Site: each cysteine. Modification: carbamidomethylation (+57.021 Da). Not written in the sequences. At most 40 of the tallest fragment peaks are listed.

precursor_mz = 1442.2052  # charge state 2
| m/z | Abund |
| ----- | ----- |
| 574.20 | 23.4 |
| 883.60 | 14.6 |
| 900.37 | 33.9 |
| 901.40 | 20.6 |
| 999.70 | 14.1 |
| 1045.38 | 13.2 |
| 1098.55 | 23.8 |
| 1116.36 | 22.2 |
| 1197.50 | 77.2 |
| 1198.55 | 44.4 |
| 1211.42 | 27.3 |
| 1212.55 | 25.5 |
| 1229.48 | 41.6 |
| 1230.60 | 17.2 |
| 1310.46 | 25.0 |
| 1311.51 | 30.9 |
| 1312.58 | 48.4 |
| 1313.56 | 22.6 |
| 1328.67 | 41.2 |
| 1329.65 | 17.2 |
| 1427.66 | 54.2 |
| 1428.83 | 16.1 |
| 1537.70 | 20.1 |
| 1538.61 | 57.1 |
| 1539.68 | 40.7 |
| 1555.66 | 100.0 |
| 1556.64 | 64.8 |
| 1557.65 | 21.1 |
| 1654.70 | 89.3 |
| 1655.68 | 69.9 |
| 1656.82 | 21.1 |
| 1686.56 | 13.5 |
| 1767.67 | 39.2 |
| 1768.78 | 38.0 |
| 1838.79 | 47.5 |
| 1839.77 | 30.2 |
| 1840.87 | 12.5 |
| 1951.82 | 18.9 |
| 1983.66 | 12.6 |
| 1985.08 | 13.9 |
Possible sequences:
1) SADNMYSYLALVQDDPTVQVVNNAQK [good]
Modifications: none
Elemental formula: C124H195N33O44S
Calculated mass: 2882.3756 Da
Precursor mass error: +7.0 ppm
Bond coverage: 10 of 25
Protein's organism: Escherichia coli
Annotation: 574.20 y(5), 900.37 y(8) +QVV, 1197.50 y(11) +PTV, 1312.58 y(12) +D, 1427.66 y(13) +D, 1555.66 y(14) +Q, 1654.70 y(15) +V, 1767.67 y(16) +L, 1838.79 y(17) +A, 1951.82 y(18) +L, 1045.38 b(9), 1116.36 b(10) +A, 1229.48 b(11) +L, 1328.67 b(12) +V, 1686.56 b(15) +QDD, 1983.66 b(18) +PTV, 1537.70 y(14)-H2O, 1538.61 y(14)-NH3, 1211.42 b(11)-H2O, 1310.46 b(12)-H2O, 1311.51 b(12)-NH3, 901.40 y(8) isotope, 1198.55 y(11) isotope, 1212.55 b(11)-H2O isotope, 1230.60 b(11) isotope, 1313.56 y(12) isotope, 1329.65 b(12) isotope, 1428.83 y(13) isotope, 1539.68 y(14)-NH3 isotope, 1556.64 y(14) isotope, 1655.68 y(15) isotope, 1768.78 y(16) isotope, 1839.77 y(17) isotope

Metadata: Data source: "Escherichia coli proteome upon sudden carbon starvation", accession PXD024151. Sample: Escherichia coli. Sample conditions: material: cells. Digested with trypsin. Precursors were fragmented using CID; instrument: LTQ Orbitrap Elite. Low-resolution MS/MS; allow 0.5 m/z on fragment masses.